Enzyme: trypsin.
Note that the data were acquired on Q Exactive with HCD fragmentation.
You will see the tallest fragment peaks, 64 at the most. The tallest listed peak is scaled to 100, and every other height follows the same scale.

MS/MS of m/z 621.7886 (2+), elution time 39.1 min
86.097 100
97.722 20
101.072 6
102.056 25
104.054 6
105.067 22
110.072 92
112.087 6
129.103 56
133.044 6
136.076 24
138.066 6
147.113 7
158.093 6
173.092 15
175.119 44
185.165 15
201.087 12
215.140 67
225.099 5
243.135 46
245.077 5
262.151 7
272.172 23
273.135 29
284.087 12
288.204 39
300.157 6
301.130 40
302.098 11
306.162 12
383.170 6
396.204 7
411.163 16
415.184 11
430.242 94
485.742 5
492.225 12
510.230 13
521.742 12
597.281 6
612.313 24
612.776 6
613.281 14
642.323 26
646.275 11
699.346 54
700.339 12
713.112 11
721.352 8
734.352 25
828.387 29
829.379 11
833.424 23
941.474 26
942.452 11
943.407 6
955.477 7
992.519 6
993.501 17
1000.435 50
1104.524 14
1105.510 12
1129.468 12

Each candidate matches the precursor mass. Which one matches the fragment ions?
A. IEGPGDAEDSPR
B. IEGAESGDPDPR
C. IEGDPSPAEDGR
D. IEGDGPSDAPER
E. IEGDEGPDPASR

E
Match counts for b and y ions: 7 for A, 7 for B, 8 for C, 8 for D and 11 for E.

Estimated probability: 99%
Identified fragments:
86.097 imm(L/I)
430.242 y4
215.140 a2
699.346 y7
1000.435 y10
243.135 b2
175.119 y1
828.387 y8
642.323 y6
102.056 imm(E)
284.087 int. EGD-18
302.098 int. EGD
415.184 b4
262.151 y2
612.776 p-18^2
158.093 y1-17
112.087 imm(R-17)
300.157 b3
943.407 y9
245.077 int. DE